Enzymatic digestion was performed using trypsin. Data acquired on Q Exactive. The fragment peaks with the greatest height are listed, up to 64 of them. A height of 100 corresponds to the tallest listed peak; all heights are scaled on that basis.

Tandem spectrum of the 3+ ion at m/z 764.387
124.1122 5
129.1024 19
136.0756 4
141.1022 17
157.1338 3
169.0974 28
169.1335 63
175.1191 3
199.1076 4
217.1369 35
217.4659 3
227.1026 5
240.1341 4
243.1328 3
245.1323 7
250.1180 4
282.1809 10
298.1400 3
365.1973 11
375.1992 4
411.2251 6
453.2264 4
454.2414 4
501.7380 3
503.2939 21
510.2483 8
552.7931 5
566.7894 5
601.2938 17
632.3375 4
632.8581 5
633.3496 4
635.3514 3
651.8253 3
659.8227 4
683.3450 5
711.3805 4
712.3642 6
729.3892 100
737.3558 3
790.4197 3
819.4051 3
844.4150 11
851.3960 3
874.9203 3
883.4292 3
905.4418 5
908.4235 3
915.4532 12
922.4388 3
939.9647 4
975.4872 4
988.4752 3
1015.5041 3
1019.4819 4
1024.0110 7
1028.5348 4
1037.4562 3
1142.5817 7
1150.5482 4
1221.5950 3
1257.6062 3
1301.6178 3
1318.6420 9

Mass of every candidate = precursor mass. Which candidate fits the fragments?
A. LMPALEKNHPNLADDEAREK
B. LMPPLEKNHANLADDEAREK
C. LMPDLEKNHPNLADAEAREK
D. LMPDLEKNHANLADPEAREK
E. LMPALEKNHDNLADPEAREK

E, LMPALEKNHDNLADPEAREK.

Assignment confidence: 99%
Annotation: 129.1024 = y1-H2O; 141.1022 = internal PA-CO; 169.0974 = internal PA; 199.1076 = internal PE-CO; 217.1369 = a2; 227.1026 = internal PE; 243.1328 = internal LE; 245.1323 = b2; 282.1809 = internal PAL; 298.1400 = internal PEA; 365.1973 = y6 2+; 411.2251 = internal PALE; 454.2414 = internal PEAR; 503.2939 = y4; 632.3375 = y5; 711.3805 = y6-H2O; 712.3642 = y6-NH3; 729.3892 = y6; 844.4150 = y7; 874.9203 = y15-NH3 2+; 883.4292 = y15 2+; 915.4532 = y8; 939.9647 = y16 2+; 975.4872 = y17 2+; 1015.5041 = y18-NH3 2+; 1024.0110 = y18 2+; 1028.5348 = y9; 1142.5817 = y10; 1257.6062 = y11